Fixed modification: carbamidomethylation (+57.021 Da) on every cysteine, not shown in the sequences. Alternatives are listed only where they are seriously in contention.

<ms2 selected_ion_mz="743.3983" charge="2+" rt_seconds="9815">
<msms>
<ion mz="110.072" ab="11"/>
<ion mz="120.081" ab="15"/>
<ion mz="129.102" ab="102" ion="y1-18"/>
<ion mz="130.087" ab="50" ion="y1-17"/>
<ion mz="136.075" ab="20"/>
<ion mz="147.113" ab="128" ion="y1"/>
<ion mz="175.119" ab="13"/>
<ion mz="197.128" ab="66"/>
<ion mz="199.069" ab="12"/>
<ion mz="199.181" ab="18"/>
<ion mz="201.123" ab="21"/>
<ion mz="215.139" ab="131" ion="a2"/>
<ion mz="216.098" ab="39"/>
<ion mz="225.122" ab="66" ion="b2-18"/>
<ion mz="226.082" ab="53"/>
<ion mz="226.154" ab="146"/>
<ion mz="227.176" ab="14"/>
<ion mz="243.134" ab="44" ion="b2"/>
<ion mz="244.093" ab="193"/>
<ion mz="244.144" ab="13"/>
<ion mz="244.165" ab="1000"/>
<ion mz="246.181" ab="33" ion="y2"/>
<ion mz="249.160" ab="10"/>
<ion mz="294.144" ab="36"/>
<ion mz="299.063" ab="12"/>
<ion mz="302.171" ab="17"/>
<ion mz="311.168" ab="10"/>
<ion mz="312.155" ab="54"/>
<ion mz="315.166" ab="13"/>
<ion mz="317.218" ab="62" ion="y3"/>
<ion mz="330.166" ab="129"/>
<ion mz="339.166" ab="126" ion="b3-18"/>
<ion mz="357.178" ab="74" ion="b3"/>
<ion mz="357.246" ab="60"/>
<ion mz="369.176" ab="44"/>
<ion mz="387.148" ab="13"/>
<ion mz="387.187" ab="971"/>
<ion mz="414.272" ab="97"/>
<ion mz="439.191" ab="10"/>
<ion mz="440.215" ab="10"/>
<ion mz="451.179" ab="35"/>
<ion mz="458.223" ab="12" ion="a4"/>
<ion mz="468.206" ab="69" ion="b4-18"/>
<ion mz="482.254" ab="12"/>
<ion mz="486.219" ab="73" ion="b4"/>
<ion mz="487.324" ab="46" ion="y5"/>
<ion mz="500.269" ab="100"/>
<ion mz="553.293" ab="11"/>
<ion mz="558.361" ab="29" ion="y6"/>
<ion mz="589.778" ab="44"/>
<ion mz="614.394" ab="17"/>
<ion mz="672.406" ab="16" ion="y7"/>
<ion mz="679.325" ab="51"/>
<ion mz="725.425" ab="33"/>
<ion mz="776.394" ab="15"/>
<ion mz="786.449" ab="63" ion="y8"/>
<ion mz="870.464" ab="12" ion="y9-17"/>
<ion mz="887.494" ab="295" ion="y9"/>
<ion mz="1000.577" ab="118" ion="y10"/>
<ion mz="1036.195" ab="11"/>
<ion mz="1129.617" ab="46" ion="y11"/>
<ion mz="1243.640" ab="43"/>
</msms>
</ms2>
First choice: ELNEITNNAGLAVK, 99%
Mass error: -1.0 ppm
Bond coverage: 11 of 13
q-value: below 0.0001
Observed mass: 1484.782 Da
Residues the ladder does not order: E1-L2, G10-L11

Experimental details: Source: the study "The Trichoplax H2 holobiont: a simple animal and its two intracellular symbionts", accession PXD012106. The sample was obtained from Trichoplax sp. H2. Experimental condition: material: whole animals. Digestion enzyme: trypsin. Mass spectrometer: Q Exactive. Fragmentation method: HCD.